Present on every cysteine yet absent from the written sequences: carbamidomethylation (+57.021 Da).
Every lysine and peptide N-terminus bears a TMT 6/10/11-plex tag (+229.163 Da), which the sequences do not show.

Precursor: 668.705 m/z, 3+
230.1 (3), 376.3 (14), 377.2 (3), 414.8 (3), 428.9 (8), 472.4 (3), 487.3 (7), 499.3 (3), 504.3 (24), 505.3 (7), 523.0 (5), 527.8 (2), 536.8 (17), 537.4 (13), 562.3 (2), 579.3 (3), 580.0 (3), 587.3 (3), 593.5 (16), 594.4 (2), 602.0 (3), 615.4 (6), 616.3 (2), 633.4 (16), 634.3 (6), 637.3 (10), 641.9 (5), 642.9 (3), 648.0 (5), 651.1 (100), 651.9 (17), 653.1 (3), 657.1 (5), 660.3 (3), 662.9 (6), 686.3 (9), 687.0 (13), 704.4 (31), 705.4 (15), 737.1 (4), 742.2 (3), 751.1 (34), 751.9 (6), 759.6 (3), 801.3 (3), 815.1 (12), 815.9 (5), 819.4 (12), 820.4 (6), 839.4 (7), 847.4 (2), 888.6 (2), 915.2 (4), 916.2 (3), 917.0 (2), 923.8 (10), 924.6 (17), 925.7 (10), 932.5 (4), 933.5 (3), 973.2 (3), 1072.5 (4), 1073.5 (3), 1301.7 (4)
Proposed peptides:
1. VRELESELDAEQK 99%
Modified residues: only the fixed ones
Elemental formula: C80[13C]8H148N20[15N]2O30
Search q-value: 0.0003
Source protein: Myosin, heavy polypeptide 13, skeletal muscle (Myh13, B1AR69)
Precursor neutral mass: 2003.093 Da
Peak annotations: y1 at 376.3, y1 iso1 at 377.2, b5²⁺ at 428.9, b6²⁺ at 472.4, y2-NH3 at 487.3, y2 at 504.3, y2 iso1 at 505.3, b7-H2O²⁺ at 527.8, b7²⁺ at 536.8, b8²⁺ at 593.5, y3-H2O at 615.4, y3 at 633.4, y3 iso1 at 634.3, b9²⁺ at 651.1, b10²⁺ or y4-H2O at 686.3, y4 at 704.4, y4 iso1 at 705.4, b11²⁺ at 751.1, b12²⁺ at 815.1, y5 at 819.4, y5 iso1 at 820.4, y6 at 932.5, b7 at 1072.5, b7 iso1 at 1073.5

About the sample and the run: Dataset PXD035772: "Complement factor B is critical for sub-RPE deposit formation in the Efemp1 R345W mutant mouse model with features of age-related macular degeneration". Derived from Mus musculus. Digestion of the proteins employed trypsin. For these measurements the instrument was Orbitrap Fusion Lumos and fragmentation was done by CID. Fragment tolerance: 0.5 m/z.